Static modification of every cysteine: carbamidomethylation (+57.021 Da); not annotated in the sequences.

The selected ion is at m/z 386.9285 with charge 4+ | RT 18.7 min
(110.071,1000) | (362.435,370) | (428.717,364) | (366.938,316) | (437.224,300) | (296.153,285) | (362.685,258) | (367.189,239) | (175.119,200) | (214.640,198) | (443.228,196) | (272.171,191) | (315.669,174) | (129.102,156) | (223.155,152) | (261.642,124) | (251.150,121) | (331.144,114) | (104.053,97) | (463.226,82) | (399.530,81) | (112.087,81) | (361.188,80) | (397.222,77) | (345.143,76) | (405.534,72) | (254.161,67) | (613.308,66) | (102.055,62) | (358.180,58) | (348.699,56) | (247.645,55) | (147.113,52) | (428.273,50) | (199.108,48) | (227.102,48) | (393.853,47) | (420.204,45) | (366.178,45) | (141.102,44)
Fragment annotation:
- y1, 175.119
- y2, 272.171
- y3, 428.273
- y3++, 214.640
- y2-H2O, 254.161
- imm(E), 102.055
- imm(M), 104.053
- imm(R-NH3), 112.087
Interpretation: REDQM(ox)DGDGPRPR
Certainty: good, 85%
Alternatives: another sequence or form (speculative, 15%)
PTMs: oxidation on M5
Calculated monoisotopic mass: 1543.6798 Da
Error: +3.3 ppm
From protein: Surfeit locus protein 2 (SURF2, Q15527)
Order taken from the database: R1-P10

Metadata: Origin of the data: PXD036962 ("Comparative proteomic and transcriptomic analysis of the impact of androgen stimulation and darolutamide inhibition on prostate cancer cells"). The biological material was derived from Homo sapiens. VCaP cells lysed in 5% SDS, trypsin digestion (S-trap), high-pH reverse phase fractionation into 6 fractions, 2 h nanoLC-MS/MS on Q Exactive Plus, label-free quantification with MaxQuant. Experimental condition: strain: VCaP; material: prostate cancer cell line. Peptides were produced with trypsin as the protease. Measured on Q Exactive Plus (HCD).